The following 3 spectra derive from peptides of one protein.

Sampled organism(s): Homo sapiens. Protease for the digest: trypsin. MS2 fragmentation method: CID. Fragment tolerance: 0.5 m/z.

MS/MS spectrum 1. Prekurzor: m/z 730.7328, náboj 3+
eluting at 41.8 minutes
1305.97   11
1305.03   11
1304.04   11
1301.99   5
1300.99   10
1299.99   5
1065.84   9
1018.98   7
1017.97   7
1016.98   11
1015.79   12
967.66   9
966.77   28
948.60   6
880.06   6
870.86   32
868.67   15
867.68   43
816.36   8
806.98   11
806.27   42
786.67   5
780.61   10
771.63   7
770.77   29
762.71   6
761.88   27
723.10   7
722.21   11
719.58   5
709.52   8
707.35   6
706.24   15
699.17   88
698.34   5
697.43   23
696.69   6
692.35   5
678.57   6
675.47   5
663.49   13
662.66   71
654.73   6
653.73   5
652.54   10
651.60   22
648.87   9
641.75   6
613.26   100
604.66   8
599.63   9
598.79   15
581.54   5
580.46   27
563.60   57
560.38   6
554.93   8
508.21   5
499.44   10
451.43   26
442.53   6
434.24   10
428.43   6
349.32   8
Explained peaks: 349.32 b4++, 442.53 b5++, 451.43 y1, 499.44 b6++, 560.38 b3, 563.60 b7++, 580.46 y2, 581.54 y2 isotope, 613.26 b8++, 651.60 y3, 652.54 y3 isotope, 654.73 y9++, 662.66 b9++, 706.24 b10++, 761.88 b11-H2O++ or b11-NH3++, 770.77 b11++, 780.61 y4, 806.27 b12++, 816.36 y11++, 867.68 y5, 868.67 y5 isotope, 870.86 b13++, 948.60 y6-H2O, 966.77 y6, 967.66 y6 isotope, 1065.84 y7
Best candidate: (tmtpro)-SPAHWNQVVSEAEK(tmtpro)
Estimated confidence: 99%

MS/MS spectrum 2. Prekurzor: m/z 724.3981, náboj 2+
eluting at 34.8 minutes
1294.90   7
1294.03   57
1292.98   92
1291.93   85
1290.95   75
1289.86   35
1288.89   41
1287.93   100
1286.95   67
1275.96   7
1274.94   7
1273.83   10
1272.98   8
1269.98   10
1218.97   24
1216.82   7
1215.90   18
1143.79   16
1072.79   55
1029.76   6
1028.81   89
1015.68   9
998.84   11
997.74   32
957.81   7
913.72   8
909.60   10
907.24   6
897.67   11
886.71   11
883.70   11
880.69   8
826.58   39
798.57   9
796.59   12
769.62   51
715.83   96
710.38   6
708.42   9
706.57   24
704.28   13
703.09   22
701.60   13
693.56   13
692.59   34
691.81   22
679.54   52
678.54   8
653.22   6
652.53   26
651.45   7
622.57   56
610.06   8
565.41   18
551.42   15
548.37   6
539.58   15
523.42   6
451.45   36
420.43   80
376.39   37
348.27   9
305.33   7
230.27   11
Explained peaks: 420.43 b1, 451.45 y1, 523.42 a2, 548.37 y2-NH3, 551.42 b2, 565.41 y2, 622.57 y3, 651.45 a3, 679.54 b3, 715.83 p-H2O++, 769.62 y4, 798.57 a4, 826.58 b4, 880.69 y5-NH3, 883.70 b5, 897.67 y5, 997.74 b6, 998.84 b6 isotope, 1028.81 y6, 1029.76 y6 isotope
Best candidate: (tmtpro)-DMQFGNK(tmtpro)
Estimated confidence: 99%

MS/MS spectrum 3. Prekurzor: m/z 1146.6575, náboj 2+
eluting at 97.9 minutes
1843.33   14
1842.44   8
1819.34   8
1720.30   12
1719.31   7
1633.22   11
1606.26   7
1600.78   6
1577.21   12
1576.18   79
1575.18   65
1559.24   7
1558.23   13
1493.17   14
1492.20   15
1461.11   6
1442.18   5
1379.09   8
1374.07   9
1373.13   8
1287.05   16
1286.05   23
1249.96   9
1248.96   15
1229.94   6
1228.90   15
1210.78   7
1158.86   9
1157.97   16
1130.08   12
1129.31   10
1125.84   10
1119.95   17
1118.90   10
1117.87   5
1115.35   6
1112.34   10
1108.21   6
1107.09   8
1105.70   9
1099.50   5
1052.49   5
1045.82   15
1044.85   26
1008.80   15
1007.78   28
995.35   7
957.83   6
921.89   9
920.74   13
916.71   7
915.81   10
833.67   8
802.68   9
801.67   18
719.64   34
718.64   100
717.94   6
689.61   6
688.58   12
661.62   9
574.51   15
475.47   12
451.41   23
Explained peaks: 451.41 y1, 475.47 b2, 574.51 b3, 661.62 y3, 688.58 b4, 718.64 y4, 719.64 y4 isotope, 801.67 b5, 802.68 b5 isotope, 833.67 y5, 915.81 b6, 916.71 b6 isotope, 920.74 y6, 921.89 y6 isotope, 1007.78 y7, 1008.80 y7 isotope, 1044.85 b7, 1045.82 b7 isotope, 1117.87 y8-H2O, 1157.97 b8, 1158.86 b8 isotope, 1248.96 y9, 1249.96 y9 isotope, 1286.05 b9, 1287.05 b9 isotope, 1373.13 b10, 1442.18 b11-H2O, 1492.20 y11, 1493.17 y11 isotope, 1575.18 b12, 1576.18 b12 isotope, 1719.31 y13
Best candidate: (tmtpro)-GIVNLNELQSSDGPLK(tmtpro)
Estimated confidence: 99%

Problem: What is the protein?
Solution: All trans-polyprenyl-diphosphate synthase PDSS2 (PDSS2, Q86YH6).

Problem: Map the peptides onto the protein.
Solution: SPAHWNQVVSEAEK (45-58), GIVNLNELQSSDGPLK (164-179), DMQFGNK (180-186).

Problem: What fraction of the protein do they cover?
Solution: 37 of 399 residues; coverage 9%.